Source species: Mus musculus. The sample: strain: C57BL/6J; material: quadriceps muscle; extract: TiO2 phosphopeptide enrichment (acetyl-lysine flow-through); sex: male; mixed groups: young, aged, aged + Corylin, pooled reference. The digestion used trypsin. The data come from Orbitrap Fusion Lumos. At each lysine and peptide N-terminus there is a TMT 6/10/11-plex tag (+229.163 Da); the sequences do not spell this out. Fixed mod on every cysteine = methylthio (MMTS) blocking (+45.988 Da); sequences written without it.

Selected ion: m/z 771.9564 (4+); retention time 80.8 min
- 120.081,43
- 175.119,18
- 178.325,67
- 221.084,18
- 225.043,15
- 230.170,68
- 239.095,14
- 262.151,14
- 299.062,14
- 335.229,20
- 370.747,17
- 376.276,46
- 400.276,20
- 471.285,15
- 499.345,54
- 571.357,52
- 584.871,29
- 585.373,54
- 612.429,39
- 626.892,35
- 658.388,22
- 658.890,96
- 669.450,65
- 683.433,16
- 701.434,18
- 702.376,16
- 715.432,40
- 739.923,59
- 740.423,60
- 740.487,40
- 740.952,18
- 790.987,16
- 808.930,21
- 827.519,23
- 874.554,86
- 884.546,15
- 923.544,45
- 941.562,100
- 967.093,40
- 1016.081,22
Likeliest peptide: VAVLGASGGIGQPLS(+79.97)LLLKNSPLVSR (confidence 75%); VAVLGASGGIGQPLSLLLKNS(+79.97)PLVSR (confidence 25%)
The fragments leave the site open.
From protein: Malate dehydrogenase, mitochondrial (Mdh2, P08249)
Residues: 27-52
What each peak is (best match): 941.562 [b9]; 874.554 [y14-H3PO4++]; 230.170 [whole tag]; 669.450 [b5]; 499.345 [b3]; 571.357 [y5]; 923.544 [y14++]; 967.093 [y16-H3PO4++]; 740.487 [b6]; 612.429 [b4]; 827.519 [b7]; 1016.081 [y16++]; 658.388 [y6]; 400.276 [b2]; 175.119 [y1]; 884.546 [b8]; 262.151 [y2]